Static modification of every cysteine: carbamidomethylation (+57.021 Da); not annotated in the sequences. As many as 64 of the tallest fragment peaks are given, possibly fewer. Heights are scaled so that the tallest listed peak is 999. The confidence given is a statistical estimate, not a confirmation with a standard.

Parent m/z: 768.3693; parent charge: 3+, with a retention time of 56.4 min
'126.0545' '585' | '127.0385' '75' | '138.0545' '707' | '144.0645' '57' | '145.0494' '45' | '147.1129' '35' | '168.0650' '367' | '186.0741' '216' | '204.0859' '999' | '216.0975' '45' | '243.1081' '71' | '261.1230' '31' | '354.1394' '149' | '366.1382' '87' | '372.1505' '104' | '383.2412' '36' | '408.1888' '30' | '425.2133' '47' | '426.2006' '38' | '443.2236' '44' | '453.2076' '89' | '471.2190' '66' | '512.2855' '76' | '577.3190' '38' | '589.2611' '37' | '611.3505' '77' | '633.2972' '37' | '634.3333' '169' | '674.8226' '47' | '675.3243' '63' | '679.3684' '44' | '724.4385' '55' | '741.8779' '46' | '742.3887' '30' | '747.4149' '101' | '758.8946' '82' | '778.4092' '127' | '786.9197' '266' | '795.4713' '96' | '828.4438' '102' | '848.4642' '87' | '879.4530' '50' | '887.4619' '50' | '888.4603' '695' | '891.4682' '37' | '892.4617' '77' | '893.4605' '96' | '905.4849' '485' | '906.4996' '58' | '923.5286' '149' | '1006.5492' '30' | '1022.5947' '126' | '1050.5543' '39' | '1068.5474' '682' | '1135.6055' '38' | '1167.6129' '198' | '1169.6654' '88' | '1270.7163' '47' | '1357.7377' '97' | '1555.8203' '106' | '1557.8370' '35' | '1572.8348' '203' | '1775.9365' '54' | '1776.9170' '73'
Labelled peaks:
HexNAc	204.09
HexNAc fragment	138.05
Y1++	888.46
HexNAc-2H2O	168.07
Y0++	786.92
HexNAc-H2O	186.07
Y0+	1572.83
y(8)+	923.53
y(9)+	1022.59
y(12)+	1357.74
y(7)+	795.47
y(10)+	1169.67
HexHexNAc	366.14
y(5)+	611.35
y(4)+	512.29
y(8)-NH3+	906.50
HexNAc fragment	144.06
y(6)+	724.44
Y1+	1775.94
y(11)+	1270.72
b(2)+	216.10
y(12)++	679.37
y(3)+	383.24
y(1)+	147.11
Putative peptide: TN(+730.26)STFVQALVEHVK, probability 90%
Formula: C98H159N21O42 | Mass error: -3.9 ppm | Matched intensity: 52% | Bonds covered: 11 of 13 | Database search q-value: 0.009 | Organism: Homo sapiens | Neutral mass: 2302.086 Da

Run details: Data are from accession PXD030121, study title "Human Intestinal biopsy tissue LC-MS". Organism: Homo sapiens. Sample details: material: colon biopsy tissue; clinical group: severe ulcerative colitis; treatment: none (no infliximab history). Enzyme: trypsin. Acquisition: HCD on Orbitrap Exploris 480.